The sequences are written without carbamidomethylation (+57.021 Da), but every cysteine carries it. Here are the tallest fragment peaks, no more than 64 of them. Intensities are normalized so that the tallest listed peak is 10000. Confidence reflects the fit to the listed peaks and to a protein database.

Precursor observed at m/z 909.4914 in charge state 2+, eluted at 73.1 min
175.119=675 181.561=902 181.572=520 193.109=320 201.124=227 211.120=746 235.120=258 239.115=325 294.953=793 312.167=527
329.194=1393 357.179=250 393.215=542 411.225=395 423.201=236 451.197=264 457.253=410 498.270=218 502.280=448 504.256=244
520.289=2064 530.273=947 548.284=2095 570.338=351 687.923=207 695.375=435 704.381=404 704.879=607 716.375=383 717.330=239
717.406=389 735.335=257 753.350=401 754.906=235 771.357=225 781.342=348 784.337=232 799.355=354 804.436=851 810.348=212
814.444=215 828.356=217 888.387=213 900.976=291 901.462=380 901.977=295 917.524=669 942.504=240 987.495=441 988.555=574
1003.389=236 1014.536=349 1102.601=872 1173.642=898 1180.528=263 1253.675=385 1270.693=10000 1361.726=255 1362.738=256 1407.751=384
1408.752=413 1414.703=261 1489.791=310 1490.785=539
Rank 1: [-17.0265]-QVVTHPANALSFLQPGR, 0.99
Molecular formula: C82H128N24O23 | Calculated mass: 1816.9584 Da | Backbone bonds with an ion: 13 of 16 | Protein: ATP-dependent RNA helicase DOB1 (MTR4, P47047) | Protein positions: 662-678 | Protein's organism: Saccharomyces cerevisiae | Precursor neutral mass: 1816.968 Da | Residues whose order the peaks leave open: Q1-V3, P15-G16
Ions assigned:
1270.693 → y12
548.284 → b5
520.289 → a5
329.194 → y3
530.273 → b5-H2O
1173.642 → y11
1102.601 → y10
804.436 → y7
211.120 → int TH-CO
175.119 → y1
917.524 → y8
704.879 → y13 2+ iso1
988.555 → y9
393.215 → b4-H2O
1490.785 → y14-H2O
312.167 → y3-NH3
695.375 → y13-H2O 2+
1408.752 → y13 iso1
457.253 → y4
704.381 → y13 2+
411.225 → b4
717.406 → y6
1253.675 → y12-NH3
1407.751 → y13
716.375 → b7
901.462 → b9
570.338 → y5
1014.536 → b10
239.115 → int TH
1489.791 → b14
900.976 → prec-NH3 2+
235.120 → int HP
1362.738 → b13 iso1
1361.726 → b13
754.906 → y14 2+
201.124 → int VT

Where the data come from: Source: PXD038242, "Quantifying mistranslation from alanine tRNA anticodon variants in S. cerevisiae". The sample was sourced from Saccharomyces cerevisiae. Experimental condition: material: cells; medium: medium lacking leucine and uracil. Digestion of the proteins employed trypsin. Spectra were recorded on Orbitrap Eclipse using HCD fragmentation.